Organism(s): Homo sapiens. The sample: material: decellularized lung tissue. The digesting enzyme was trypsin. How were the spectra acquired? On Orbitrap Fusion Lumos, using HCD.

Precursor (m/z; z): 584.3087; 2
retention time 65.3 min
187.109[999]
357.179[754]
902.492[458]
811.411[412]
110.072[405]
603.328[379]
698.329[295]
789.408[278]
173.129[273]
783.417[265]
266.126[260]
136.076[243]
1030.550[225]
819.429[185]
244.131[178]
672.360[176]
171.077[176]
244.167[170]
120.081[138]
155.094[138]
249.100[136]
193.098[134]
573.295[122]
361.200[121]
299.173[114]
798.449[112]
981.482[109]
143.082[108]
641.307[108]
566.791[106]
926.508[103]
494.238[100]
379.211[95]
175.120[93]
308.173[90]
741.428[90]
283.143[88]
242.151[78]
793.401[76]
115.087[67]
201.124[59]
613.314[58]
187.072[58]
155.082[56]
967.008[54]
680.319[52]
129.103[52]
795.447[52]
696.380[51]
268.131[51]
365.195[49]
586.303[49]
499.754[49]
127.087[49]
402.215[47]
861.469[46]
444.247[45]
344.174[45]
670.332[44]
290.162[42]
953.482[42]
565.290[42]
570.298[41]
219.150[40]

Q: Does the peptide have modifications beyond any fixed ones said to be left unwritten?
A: The answer is no.

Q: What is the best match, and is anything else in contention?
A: HQLWPSPFR - 99%

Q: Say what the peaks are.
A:
902.492 y7
110.072 H immonium
603.328 y5
789.408 y6
266.126 b2
1030.550 y8
120.081 F immonium
249.100 b2-NH3
361.200 b3-H2O
379.211 b3
175.120 y1
586.303 y5-NH3
402.215 y3-NH3
565.290 b4

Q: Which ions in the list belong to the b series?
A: b2, b3 and b4.